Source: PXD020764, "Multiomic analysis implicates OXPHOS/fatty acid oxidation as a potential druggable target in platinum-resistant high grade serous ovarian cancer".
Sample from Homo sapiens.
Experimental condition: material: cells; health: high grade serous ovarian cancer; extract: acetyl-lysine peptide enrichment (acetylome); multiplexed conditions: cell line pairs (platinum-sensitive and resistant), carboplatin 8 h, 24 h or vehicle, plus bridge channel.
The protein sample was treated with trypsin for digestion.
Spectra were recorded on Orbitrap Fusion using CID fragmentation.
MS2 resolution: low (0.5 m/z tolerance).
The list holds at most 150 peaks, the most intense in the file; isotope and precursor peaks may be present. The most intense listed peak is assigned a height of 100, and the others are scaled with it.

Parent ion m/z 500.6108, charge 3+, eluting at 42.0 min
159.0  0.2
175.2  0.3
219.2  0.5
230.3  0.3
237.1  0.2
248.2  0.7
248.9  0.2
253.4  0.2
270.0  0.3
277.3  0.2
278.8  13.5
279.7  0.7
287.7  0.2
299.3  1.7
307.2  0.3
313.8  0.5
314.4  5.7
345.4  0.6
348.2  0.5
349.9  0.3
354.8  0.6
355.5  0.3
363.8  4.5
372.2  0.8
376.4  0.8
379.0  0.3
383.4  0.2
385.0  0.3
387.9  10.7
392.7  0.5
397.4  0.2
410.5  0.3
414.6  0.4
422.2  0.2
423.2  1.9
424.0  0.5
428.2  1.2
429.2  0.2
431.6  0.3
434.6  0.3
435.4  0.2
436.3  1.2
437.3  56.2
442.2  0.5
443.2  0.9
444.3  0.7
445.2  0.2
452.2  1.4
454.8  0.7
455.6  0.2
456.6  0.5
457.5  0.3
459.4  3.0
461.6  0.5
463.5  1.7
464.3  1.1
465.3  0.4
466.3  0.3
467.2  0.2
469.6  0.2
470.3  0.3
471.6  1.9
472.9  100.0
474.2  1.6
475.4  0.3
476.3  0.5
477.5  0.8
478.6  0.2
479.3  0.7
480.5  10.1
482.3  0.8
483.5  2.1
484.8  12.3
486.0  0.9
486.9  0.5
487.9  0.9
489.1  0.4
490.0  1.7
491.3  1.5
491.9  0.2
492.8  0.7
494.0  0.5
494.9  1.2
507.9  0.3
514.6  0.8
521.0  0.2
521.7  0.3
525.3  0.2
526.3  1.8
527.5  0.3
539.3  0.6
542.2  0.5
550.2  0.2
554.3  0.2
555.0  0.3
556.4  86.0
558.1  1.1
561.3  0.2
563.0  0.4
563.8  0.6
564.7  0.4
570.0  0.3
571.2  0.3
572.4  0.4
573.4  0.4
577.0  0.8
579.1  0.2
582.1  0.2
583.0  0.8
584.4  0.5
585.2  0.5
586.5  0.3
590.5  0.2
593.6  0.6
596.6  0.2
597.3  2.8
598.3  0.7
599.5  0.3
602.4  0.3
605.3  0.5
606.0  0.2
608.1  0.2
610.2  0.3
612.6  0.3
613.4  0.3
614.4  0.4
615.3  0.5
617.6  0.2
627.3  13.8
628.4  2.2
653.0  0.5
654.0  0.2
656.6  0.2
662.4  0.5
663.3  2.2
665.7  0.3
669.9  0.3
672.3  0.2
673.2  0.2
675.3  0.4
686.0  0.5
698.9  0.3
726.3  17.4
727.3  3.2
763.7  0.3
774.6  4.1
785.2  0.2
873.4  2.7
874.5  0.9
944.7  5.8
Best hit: (tmt)-AAPGAEFAPNK(ac)R, secure
Formula: C64[13C]4H107N18[15N]O19 | Theoretical neutral mass: 1498.8095 Da | Explained intensity: 79% | From protein: Non-POU domain-containing octamer-binding protein (NONO, Q15233) | Location: 457-468 | Neutral mass: 1498.811 Da
Marked peaks: y(3) at 459.4; y(4) at 556.4; y(4)(2+) at 278.8; y(5) at 627.3; y(5)(2+) at 314.4; y(6) at 774.6; y(6)(2+) at 387.9; b(5) at 597.3; b(6) at 726.3; b(6)(2+) at 363.8; b(7) at 873.4; b(7)(2+) at 437.3; b(8) at 944.7; b(8)(2+) at 472.9; b(11)(2+) at 663.3; b(5) M+1 at 598.3; y(5) M+1 at 628.4; b(6) M+1 at 727.3; b(7) M+1 at 874.5